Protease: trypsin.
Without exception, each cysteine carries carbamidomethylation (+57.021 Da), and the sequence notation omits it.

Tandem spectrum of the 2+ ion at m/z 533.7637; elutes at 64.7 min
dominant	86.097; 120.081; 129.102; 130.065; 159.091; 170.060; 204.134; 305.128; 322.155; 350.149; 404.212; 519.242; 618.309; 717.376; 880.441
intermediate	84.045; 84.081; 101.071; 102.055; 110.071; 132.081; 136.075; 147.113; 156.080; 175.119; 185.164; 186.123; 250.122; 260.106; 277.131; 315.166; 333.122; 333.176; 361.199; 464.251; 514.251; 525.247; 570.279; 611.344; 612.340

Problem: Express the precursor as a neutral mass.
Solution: From (m/z − 1.00728) × 2 we get 1065.513 Da.

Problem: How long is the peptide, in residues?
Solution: 9 residues.

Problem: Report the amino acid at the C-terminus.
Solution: It is lysine (K).

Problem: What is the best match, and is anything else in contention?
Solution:
* WYVVDAEGK, probability 99%

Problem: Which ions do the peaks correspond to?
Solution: 147.113 y1 +K, 204.134 y2 +G, 333.176 y3 +E, 404.212 y4 +A, 519.242 y5 +D, 618.309 y6 +V, 717.376 y7 +V, 880.441 y8 +Y, 350.149 b2 +WY, 129.102 y1-H2O, 186.123 y2-H2O, 315.166 y3-H2O, 322.155 a2, 525.247 precursor-NH3++, 84.045 imm E-H2O, 84.081 imm K-NH3, 102.055 imm E, 136.075 imm Y, 159.091 imm W